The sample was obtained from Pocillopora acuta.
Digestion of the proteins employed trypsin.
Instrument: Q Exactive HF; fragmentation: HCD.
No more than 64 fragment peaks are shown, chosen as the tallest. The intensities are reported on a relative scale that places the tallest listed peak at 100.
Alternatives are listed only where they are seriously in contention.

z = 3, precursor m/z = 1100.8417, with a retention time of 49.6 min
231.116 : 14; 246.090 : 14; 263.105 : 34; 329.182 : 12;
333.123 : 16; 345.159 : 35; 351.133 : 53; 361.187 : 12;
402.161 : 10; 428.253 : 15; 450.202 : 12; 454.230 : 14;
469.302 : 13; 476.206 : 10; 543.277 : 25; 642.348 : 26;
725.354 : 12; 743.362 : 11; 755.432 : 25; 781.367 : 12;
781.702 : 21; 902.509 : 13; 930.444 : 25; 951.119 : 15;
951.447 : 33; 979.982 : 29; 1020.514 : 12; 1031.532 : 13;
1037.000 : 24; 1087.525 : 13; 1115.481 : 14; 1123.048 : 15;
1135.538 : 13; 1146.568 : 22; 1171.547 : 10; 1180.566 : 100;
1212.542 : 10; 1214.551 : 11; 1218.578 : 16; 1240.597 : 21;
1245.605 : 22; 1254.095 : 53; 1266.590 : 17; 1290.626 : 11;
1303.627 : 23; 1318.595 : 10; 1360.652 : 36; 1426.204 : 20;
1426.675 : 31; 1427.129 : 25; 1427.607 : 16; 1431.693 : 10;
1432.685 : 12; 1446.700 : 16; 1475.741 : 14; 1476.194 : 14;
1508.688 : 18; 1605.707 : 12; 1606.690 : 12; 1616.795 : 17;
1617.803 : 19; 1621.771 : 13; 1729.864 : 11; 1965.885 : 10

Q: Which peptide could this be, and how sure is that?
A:
  AKEVDVLFEDVGEHAGYVNTADFVNMVMSN - confident, 99%

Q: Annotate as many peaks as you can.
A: 1180.566 (b22++) | 351.133 (y3+) | 1254.095 (b23++) | 1360.652 (b25++) | 345.159 (int VNM) | 263.105 (int DF) | 979.982 (b18++) | 642.348 (b6+) | 930.444 (b17++) | 543.277 (b5+) | 755.432 (b7+) | 1037.000 (b19++) | 1303.627 (b24++) | 1146.568 (b10+) | 333.123 (y3-H2O+) | 1123.048 (b21++) | 428.253 (b4+) | 246.090 (int NM) | 231.116 (int MV) | 1087.525 (b20++) | 902.509 (b8+) | 1031.532 (b9+) | 1621.771 (b15-H2O+) | 329.182 (b3+) | 1432.685 (b13+ iso1) | 450.202 (y4+) | 361.187 (int FVN) | 402.161 (int NTAD) | 1171.547 (b22-H2O++) | 1431.693 (b13+)

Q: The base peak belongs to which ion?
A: The m/z 1180.566 peak is b22++, meaning the first 22 residues (AKEVDVLFEDVGEHAGYVNTAD), charge 2+.